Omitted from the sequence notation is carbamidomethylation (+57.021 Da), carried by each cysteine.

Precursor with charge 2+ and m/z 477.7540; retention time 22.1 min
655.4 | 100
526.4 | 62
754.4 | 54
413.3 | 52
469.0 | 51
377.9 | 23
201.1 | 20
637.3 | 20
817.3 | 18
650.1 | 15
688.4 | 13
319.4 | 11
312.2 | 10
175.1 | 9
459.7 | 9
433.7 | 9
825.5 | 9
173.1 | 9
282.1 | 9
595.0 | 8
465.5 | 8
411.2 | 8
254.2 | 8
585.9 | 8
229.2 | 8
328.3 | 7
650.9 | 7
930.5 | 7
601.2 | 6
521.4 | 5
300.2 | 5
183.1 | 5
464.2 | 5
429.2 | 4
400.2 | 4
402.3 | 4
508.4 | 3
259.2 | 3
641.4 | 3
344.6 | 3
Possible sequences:
1. EAVELTHR, probability 99%
Modified residues: none; Chemical formula: C40H67N13O14; Calculated mass: 953.4930 Da; Intensity explained: 76%; Measured neutral mass: 953.493 Da
Annotated peaks: [(173.1, "a2"), (175.1, "y1"), (183.1, "b2-H2O"), (201.1, "b2"), (282.1, "b3-H2O"), (300.2, "b3"), (312.2, "y2"), (319.4, "y5-H2O++"), (328.3, "y5++"), (377.9, "y6++"), (411.2, "b4-H2O"), (413.3, "y3"), (429.2, "b4"), (469.0, "prec-H2O++"), (508.4, "y4-H2O"), (526.4, "y4"), (637.3, "y5-H2O"), (655.4, "y5"), (754.4, "y6"), (825.5, "y7")]

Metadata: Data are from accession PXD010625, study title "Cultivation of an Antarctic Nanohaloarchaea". Sample conditions: run type: fraction series; organism: Candidatus Nanohaloarchaeum antarcticus with Halorubrum lacusprofundi (enrichment co-culture); material: cells (whole cell protein extract); extract: SDS-PAGE gel slice, in-gel trypsin digest; fraction: gel slice below 52 kDa. The peptides come from proteins digested with trypsin. MS used: Orbitrap Fusion Lumos. Low-resolution MS/MS; allow 0.5 m/z on fragment masses.